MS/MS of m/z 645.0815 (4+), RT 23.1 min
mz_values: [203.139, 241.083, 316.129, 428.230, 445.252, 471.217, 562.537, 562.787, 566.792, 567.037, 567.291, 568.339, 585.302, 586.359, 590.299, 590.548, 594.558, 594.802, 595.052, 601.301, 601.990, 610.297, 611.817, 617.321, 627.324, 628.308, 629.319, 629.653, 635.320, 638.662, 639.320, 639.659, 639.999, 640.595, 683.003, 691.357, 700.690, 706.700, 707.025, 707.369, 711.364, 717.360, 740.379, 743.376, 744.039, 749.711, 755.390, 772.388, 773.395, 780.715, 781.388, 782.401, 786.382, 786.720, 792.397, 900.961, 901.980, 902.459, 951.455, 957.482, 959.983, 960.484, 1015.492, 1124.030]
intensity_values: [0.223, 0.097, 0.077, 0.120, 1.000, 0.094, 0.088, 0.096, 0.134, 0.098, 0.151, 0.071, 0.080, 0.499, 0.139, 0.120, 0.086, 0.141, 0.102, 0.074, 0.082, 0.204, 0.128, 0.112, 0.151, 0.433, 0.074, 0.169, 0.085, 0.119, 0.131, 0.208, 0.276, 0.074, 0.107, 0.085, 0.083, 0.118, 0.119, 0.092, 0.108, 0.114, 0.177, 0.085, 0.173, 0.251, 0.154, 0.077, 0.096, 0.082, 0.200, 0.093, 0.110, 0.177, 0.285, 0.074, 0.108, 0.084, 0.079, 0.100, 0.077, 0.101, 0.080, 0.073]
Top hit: AEKPEREAKEQHQKLWEEQLA - 90%
Chemical formula: C112H177N33O37; Calculated monoisotopic mass: 2576.2983 Da; Explained intensity: 16%; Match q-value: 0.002; Protein match: Glucosidase 2 subunit beta (PRKCSH, P14314); Taxon: Homo sapiens
Matched peaks: y2 203.14 | y20++++ 627.32 | b12++ 717.36 | b13++ 781.39 | b15++ 901.98 | b17+++ 706.70 | b18+++ 749.71 | b19+++ 792.40 | b13-H2O++ 772.39

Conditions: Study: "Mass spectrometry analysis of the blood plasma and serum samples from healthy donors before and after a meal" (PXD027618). Material from Homo sapiens was analysed. Healthy donors gave serum before a meal and 3, 5, 7 and 9 h after a meal to follow how microbiota-derived (non-human) peptides in the bloodstream change over time after food intake. Serum peptidomes were searched against a combined human and human-microbiota protein database. Experimental condition: material: blood serum; clinical group: healthy; extract: endogenous peptides (below 10 kDa ultrafiltrate, C18 desalted). The spectra come from peptides that were not subjected to protease digestion. Run on Q Exactive HF.